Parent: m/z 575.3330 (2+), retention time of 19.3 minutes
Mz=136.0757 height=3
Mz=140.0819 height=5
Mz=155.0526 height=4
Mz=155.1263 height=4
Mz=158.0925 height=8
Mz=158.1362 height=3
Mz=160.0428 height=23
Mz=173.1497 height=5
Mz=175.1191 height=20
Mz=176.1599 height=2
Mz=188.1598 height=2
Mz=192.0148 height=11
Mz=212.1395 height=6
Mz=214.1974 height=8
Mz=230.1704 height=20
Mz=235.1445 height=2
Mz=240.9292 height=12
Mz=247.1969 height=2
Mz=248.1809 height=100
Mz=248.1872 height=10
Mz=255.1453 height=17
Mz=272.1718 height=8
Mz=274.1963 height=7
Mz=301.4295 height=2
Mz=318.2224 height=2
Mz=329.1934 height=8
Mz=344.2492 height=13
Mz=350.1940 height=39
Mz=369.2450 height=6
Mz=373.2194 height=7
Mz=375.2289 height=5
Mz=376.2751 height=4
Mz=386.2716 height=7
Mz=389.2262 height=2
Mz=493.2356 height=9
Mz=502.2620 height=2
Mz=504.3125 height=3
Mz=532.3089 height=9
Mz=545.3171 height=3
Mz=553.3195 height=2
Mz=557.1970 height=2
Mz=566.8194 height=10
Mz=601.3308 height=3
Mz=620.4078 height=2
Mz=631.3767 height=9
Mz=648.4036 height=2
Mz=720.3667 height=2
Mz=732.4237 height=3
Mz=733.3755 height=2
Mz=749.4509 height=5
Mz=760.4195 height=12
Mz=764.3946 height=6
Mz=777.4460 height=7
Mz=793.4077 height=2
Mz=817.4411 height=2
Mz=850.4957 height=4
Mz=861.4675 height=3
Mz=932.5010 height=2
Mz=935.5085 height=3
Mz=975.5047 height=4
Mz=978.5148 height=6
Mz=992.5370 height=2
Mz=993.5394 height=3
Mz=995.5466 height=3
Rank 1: (tmt)-RYVETPR (99%)
Error: +0.8 ppm; Matched intensity: 32%; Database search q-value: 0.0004; Protein match: Neurofilament light polypeptide (Nefl, P08551); Protein positions: 17-23; Organism: Mus musculus; Measured neutral mass: 1148.651 Da; Order not fixed by the main ion series: none
Peak identities: 136.0757 Imm-Y | 158.0925 y1-NH3 | 175.1191 y1 | 230.1704 intact tag | 255.1453 y2-NH3 | 272.1718 y2 | 373.2194 y3 | 386.2716 b1 | 389.2262 b4^2 | 502.2620 y4 | 532.3089 b2-NH3 | 566.8194 p-NH3^2 | 601.3308 y5 | 620.4078 a3 | 631.3767 b3-NH3 | 648.4036 b3 | 749.4509 a4 | 760.4195 b4-NH3 | 764.3946 y6 | 777.4460 b4 | 861.4675 b5-NH3

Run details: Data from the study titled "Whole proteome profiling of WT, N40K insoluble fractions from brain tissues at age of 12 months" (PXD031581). The biological material was derived from Mus musculus. Sample conditions: run type: fraction series; material: hippocampus; time: 12 months of age; extract: RIPA-insoluble fraction (8 M urea, 2% SDS); tmt mix: wild type and N40K transgenic; fraction: 34. Digestion was done with trypsin. MS2 spectra: HCD, acquired on Q Exactive HF.